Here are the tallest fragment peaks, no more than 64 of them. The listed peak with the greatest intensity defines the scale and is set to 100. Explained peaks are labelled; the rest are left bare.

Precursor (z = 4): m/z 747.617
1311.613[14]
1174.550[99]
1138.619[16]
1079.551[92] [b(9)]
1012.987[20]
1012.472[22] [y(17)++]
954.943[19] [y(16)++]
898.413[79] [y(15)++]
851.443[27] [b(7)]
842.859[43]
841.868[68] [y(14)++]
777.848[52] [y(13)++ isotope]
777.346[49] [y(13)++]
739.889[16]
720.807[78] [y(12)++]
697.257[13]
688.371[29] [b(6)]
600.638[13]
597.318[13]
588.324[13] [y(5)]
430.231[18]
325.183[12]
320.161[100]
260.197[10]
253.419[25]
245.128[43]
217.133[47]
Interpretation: TRVPSFYLDILEIGNYWGC(+57.02)DEGARR
Chance of being right: 90%
Elemental formula: C133H199N37O40S; Calculated mass: 2986.4396 Da; Intensity explained: 51%; From protein: Alanine--glyoxylate aminotransferase (NEMVEDRAFT_v1g112567, A7SBV0); Protein positions: 234-258; Organism: Nematostella vectensis; Residues whose order the peaks leave open: T1-F6, G14-D20, E21-R25

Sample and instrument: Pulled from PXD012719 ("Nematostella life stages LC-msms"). This one is from Nematostella vectensis. The protease used was trypsin. The instrument was Q Exactive, and the fragmentation method was HCD.